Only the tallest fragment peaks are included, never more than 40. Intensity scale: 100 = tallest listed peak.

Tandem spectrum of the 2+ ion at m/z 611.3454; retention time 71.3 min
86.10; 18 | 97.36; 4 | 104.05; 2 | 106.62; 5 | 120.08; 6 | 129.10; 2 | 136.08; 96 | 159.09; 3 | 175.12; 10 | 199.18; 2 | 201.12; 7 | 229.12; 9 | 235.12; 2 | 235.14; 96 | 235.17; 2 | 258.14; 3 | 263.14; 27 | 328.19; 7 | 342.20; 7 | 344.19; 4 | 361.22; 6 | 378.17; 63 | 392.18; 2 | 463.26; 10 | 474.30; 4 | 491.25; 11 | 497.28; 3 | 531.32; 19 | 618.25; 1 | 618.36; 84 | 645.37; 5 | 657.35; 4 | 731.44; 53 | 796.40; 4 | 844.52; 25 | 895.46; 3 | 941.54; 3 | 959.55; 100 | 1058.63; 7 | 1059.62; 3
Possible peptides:
#1 YVDLISGISVR 99%
Modifications: none | Molecular formula: C55H92N14O17 | Theoretical neutral mass: 1220.6765 Da | Error: -0.2 ppm | Matched intensity: 92% | Cleavages seen: 8 of 10 | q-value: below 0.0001 | Taxon: Paracoccus denitrificans | Precursor neutral mass: 1220.676 Da | Order taken from the database: Y1-V2, S9-V10
Fragment assignments:
86.10; 18 (imm(L/I)) | 97.36; 4 (unassigned) | 104.05; 2 (unassigned) | 106.62; 5 (unassigned) | 120.08; 6 (unassigned) | 129.10; 2 (unassigned) | 136.08; 96 (imm(Y)) | 159.09; 3 (unassigned) | 175.12; 10 (y_1) | 199.18; 2 (unassigned) | 201.12; 7 (int. IS) | 229.12; 9 (int. DL) | 235.12; 2 (unassigned) | 235.14; 96 (a_2) | 235.17; 2 (unassigned) | 258.14; 3 (int. ISG) | 263.14; 27 (b_2) | 328.19; 7 (int. VDL) | 342.20; 7 (int. DLI) | 344.19; 4 (y_3-NH3) | 361.22; 6 (y_3) | 378.17; 63 (b_3) | 392.18; 2 (unassigned) | 463.26; 10 (a_4) | 474.30; 4 (y_4) | 491.25; 11 (b_4) | 497.28; 3 (unassigned) | 531.32; 19 (y_5) | 618.25; 1 (unassigned) | 618.36; 84 (y_6) | 645.37; 5 (unassigned) | 657.35; 4 (unassigned) | 731.44; 53 (y_7) | 796.40; 4 (unassigned) | 844.52; 25 (y_8) | 895.46; 3 (unassigned) | 941.54; 3 (y_9-H2O) | 959.55; 100 (y_9) | 1058.63; 7 (unassigned) | 1059.62; 3 (unassigned)

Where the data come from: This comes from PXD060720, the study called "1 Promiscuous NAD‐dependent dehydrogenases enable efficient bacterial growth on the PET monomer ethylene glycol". Sample species: Paracoccus denitrificans SD1. Experimental condition: material: cells. Enzyme: trypsin. Spectra were recorded on Orbitrap Exploris 480 using HCD fragmentation.